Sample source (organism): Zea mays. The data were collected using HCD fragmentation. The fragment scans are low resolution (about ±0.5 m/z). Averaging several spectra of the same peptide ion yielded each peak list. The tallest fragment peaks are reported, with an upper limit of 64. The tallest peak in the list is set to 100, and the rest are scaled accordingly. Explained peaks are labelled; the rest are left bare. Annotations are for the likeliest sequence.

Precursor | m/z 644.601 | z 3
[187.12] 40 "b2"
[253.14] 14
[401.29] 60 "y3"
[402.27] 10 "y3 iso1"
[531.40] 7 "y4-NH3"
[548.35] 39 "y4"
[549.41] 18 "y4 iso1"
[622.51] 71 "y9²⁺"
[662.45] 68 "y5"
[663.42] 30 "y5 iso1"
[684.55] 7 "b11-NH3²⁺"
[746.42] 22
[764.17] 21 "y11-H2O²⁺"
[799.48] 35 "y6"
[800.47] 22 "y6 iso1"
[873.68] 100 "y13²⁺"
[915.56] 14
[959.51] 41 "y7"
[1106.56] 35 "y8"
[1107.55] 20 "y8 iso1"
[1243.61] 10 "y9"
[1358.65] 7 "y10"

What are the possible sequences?
GESNWDHFC[+57.0215]HNFPER
Match confidence: very high
Other candidates: none